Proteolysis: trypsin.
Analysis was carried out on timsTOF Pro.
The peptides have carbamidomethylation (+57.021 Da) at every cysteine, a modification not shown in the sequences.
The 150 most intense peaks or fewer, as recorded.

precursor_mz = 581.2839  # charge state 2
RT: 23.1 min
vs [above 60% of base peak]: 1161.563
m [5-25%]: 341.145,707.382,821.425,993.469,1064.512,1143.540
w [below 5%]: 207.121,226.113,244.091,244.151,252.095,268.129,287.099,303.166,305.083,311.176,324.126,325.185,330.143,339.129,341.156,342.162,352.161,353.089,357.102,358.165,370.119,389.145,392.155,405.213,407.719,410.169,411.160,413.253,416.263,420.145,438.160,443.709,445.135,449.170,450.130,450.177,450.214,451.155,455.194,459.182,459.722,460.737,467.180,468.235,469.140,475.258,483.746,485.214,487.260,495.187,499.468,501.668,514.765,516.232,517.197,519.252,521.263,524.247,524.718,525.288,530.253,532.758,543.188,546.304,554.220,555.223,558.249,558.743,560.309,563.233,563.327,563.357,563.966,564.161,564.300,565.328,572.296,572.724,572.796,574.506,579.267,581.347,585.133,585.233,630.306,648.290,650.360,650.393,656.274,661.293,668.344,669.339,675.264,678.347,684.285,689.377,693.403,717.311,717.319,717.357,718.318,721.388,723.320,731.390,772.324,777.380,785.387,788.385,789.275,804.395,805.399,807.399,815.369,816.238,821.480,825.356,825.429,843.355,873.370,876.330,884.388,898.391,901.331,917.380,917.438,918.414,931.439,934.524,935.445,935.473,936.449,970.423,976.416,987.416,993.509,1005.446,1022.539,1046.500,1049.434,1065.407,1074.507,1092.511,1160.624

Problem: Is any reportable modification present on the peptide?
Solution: Nope.

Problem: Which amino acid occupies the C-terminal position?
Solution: R, that is, arginine.

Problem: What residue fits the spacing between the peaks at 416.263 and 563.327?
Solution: The difference is 147.064, which corresponds to phenylalanine (F), residue mass 147.068.

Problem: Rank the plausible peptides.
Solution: PAGDNGSFLQR
Reliability: 0.99

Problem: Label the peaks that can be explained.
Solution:
int(AGD): 244.091
int(GDN): 287.099
b4: 341.145
int(GSFL): 405.213
y3: 416.263
b5-NH3: 438.160
y8-H2O^2: 459.722
b6-NH3: 495.187
y10-NH3^2: 524.247
y10^2: 532.758
y4-NH3: 546.304
y4: 563.327
y5: 650.360
y6-H2O: 689.377
y6: 707.382
y7-NH3: 804.395
y7-NH3+i: 805.399
y7: 821.425
b10-NH3: 970.423
y9: 993.469
y10-H2O: 1046.500
y10: 1064.512
precursor: 1161.563

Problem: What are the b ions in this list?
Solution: b4.

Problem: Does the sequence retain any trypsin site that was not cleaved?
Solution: None were missed.

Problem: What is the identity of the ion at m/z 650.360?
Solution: At m/z 650.360: y5, corresponding to the last 5 residues (SFLQR), charge 1+.

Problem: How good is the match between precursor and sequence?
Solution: The calculated m/z comes out at 581.2860, for an error of -3.6 ppm.